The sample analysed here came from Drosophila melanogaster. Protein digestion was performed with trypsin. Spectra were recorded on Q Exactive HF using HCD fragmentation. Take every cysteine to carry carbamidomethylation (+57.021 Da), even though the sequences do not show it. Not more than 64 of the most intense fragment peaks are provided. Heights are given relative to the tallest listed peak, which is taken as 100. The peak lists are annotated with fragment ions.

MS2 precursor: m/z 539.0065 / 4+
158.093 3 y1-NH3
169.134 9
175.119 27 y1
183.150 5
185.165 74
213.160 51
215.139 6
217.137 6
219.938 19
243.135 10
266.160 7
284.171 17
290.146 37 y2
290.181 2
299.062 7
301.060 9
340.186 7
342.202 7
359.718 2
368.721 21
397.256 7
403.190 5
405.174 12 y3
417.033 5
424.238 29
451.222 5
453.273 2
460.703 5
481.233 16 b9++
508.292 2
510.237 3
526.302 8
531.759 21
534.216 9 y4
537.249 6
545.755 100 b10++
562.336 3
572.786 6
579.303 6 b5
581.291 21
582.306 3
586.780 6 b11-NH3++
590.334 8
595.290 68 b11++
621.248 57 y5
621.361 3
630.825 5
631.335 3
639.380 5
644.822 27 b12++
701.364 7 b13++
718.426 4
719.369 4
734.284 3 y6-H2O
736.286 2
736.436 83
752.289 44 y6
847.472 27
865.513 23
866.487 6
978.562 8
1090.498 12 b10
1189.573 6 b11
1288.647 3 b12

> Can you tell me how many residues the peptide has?
The peptide has 19 residues.

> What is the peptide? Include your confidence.
GIDHRPNGNEVVIMSEDDR (confident)
Apparently also in the isolation window: VLEPIEIHK [z=2] - b2 213.160, y2 284.171, b3 342.202, y3 397.256, y4 526.302, y5 639.380, y6 736.436, y8 978.562